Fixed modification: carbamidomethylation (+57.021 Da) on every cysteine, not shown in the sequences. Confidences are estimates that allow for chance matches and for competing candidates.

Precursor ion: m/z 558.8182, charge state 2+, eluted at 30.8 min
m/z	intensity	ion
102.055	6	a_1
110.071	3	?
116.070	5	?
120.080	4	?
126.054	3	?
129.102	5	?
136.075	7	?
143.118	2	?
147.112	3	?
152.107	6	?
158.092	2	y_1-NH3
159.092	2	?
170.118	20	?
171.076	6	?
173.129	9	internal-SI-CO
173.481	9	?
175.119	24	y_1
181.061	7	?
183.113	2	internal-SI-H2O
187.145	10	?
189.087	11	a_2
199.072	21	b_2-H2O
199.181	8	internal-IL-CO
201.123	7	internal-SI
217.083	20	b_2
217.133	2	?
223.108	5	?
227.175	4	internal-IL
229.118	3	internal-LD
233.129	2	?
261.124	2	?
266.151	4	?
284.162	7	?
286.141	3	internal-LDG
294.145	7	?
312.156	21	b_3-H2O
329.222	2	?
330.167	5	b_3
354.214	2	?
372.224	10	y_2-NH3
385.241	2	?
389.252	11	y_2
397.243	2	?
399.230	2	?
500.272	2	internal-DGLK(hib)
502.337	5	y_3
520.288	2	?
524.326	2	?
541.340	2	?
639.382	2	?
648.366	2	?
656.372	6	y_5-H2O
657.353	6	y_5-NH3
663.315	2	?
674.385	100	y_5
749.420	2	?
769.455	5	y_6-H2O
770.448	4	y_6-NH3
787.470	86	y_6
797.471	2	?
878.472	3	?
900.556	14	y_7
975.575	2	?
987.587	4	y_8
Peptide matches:
- ESILDGLK(hib)R [0.75]
- ESLIDGIK(hib)R [0.15]
These differ only by I and L, which have the same mass.
Neutral mass: 1115.622 Da

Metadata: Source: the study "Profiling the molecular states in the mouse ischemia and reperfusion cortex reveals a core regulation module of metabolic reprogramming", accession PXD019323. Species of origin: Mus musculus. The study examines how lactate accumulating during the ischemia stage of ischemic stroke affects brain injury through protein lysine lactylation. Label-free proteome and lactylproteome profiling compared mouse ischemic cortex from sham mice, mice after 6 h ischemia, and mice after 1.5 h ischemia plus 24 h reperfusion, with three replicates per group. Proteins were digested with trypsin. Peptides were fragmented with HCD and the spectra were recorded on Q Exactive Plus.